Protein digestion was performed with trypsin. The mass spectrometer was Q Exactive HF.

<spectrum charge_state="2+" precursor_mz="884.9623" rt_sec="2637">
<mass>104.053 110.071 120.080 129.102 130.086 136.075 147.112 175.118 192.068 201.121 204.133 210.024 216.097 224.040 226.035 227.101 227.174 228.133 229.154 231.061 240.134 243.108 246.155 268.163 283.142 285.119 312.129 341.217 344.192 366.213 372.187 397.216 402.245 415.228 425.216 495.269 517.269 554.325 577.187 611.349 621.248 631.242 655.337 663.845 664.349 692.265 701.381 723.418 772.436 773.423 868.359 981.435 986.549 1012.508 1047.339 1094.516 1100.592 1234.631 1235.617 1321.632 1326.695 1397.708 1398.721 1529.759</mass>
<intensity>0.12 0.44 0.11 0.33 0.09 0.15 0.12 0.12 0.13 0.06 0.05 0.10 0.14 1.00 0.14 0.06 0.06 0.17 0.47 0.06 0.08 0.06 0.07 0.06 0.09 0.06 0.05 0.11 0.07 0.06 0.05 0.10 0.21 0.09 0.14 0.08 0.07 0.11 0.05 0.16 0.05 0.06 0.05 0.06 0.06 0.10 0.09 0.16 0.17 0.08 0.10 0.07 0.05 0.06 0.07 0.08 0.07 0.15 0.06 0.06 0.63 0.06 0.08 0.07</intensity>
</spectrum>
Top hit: GGGSLAPENTLAAIDVGAR
Confidence: 99%
Monoisotopic mass: 1767.9115 Da; Mass error: -0.8 ppm; Intensity explained: 30%; Cleavages seen: 10 of 18; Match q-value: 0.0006; Order not fixed by the main ion series: G1-L5, P7-E8, T10-L11, A13-I14, V16-G17
Peak annotations: 175.118: y1, 228.133: VGA internal, 246.155: y2, 344.192: a5, 372.187: b5, 402.245: y4, 425.216: b6-18, 517.269: y5, 655.337: y13-17^2+, 663.845: y13^2+, 664.349: y13^2+ 13C, 701.381: y7, 772.436: y8, 986.549: y10, 1100.592: y11, 1234.631: b14-18, 1235.617: b14-17, 1326.695: y13, 1397.708: y14, 1398.721: y14 13C